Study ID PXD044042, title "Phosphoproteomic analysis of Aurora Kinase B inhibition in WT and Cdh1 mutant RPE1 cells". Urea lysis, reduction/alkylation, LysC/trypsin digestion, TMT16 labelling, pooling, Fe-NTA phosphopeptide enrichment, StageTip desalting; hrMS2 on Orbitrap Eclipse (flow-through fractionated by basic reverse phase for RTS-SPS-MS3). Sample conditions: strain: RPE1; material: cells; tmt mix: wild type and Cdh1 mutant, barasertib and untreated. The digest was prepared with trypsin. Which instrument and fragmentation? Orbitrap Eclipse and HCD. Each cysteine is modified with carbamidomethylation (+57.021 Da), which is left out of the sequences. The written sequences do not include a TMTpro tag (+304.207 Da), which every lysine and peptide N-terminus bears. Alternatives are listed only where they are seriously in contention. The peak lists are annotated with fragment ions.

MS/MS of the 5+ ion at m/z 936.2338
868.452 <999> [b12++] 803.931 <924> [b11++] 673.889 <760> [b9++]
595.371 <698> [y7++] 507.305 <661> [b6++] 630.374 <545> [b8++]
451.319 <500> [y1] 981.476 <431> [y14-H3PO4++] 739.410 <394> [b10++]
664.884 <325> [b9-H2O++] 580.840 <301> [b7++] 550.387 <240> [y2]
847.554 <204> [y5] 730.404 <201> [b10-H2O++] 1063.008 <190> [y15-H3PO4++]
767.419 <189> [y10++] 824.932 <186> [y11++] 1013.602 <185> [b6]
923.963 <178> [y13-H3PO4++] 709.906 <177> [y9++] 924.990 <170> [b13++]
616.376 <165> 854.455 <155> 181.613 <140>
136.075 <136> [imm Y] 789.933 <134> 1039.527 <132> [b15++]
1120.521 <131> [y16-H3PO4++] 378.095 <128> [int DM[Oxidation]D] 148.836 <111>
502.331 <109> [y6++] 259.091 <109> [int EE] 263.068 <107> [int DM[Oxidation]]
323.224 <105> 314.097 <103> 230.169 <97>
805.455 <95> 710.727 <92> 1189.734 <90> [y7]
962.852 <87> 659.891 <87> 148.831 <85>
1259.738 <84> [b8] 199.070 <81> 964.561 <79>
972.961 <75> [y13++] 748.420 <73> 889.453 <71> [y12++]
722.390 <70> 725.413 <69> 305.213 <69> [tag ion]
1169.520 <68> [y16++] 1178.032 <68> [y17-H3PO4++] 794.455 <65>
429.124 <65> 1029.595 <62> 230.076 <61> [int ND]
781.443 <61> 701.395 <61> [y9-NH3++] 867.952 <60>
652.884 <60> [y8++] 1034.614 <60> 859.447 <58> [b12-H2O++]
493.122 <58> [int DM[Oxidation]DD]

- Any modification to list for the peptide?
  Yes: oxidation on M16 and phosphorylation on S21.

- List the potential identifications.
  NRPLLDFVSMEELNDM[Oxidation]DDYDS[Phospho]EDDNDWRPTVVK - 98%

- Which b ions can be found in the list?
  b6, b7, b8, b9, b10, b11, b12, b13 and b15.